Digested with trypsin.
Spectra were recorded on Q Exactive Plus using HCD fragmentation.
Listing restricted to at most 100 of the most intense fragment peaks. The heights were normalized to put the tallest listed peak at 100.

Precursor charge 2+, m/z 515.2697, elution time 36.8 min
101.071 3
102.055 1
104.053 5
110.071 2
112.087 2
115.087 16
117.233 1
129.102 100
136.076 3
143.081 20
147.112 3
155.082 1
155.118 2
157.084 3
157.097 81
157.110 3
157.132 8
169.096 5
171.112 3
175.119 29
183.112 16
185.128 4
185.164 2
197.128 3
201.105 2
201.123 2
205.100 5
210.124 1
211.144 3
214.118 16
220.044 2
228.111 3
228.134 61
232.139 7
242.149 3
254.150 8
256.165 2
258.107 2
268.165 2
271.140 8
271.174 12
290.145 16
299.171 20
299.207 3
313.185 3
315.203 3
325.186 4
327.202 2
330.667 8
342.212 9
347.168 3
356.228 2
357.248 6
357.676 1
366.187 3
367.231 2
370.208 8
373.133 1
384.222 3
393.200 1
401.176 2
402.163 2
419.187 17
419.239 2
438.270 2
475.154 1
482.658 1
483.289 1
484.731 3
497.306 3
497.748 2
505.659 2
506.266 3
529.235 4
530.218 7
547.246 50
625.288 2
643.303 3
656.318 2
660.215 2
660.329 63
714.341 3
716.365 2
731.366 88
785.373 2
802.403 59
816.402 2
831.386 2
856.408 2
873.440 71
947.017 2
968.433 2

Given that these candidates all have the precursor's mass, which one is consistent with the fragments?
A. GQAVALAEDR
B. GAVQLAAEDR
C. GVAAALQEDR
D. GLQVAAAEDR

Choice C (GVAAALQEDR).

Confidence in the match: near certain, 99%
Peak identities: 175.119 (y_1) | 290.145 (y_2) | 419.187 (y_3) | 547.246 (y_4) | 660.329 (y_5) | 330.667 (y_5++) | 731.366 (y_6) | 366.187 (y_6++) | 802.403 (y_7) | 873.440 (y_8) | 157.097 (b_2) | 228.134 (b_3) | 299.171 (b_4) | 370.208 (b_5) | 483.289 (b_6) | 401.176 (y_3-H2O) | 402.163 (y_3-NH3) | 529.235 (y_4-H2O) | 530.218 (y_4-NH3) | 643.303 (y_5-NH3) | 714.341 (y_6-NH3) | 357.676 (y_6-NH3++) | 785.373 (y_7-NH3) | 856.408 (y_8-NH3) | 210.124 (b_3-H2O) | 129.102 (a_2) | 271.174 (a_4) | 342.212 (a_5) | 506.266 (p-H2O++) | 115.087 (int. AA-CO) | 143.081 (int. AA) | 157.132 (int. AL-CO) | 171.112 (int. VA) | 185.128 (int. AL) | 214.118 (int. AAA) | 242.149 (int. LQ) | 256.165 (int. AAL) | 258.107 (int. QE) | 313.185 (int. ALQ) | 327.202 (int. AAAL) | 373.133 (int. QED) | 384.222 (int. AALQ) | 101.071 (imm. Q) | 102.055 (imm. E) | 112.087 (imm. R-NH3)